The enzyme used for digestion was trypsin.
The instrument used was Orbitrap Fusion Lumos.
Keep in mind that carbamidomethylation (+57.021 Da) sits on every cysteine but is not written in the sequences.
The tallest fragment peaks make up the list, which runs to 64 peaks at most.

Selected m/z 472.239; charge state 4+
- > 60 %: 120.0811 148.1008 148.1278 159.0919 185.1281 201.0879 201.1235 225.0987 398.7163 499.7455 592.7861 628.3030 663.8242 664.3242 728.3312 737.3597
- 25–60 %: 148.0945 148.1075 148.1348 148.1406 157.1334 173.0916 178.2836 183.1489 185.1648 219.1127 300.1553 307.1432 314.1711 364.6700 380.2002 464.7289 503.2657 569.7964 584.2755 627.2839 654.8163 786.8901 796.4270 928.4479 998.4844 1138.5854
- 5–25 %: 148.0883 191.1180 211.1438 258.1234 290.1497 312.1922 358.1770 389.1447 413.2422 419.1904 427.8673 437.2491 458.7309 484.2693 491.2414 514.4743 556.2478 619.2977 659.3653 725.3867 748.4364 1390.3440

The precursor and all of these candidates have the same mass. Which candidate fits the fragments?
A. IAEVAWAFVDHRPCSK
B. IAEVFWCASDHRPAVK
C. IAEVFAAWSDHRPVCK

C - IAEVFAAWSDHRPVCK. b and y ions with a match: 8 for A, 6 for B and 15 for C.

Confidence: confident
Peak assignments: 307.1432 y2, 503.2657 y4, 659.3653 y5, 796.4270 y6, 398.7163 y6^2, 998.4844 y8, 499.7455 y8^2, 592.7861 y9^2, 628.3030 y10^2, 663.8242 y11^2, 737.3597 y12^2, 786.8901 y13^2, 185.1281 b2, 314.1711 b3, 413.2422 b4, 584.2755 y9-17^2, 619.2977 y10-18^2, 654.8163 y11-18^2, 157.1334 a2, 173.0916 int. AE-28, 191.1180 int. FA-28, 201.0879 int. AE, 219.1127 int. FA, 258.1234 int. AW, 290.1497 int. FAA, 300.1553 int. AEV, 389.1447 int. WSD, 120.0811 imm. F, 159.0919 imm. W, 664.3242 y11^2+i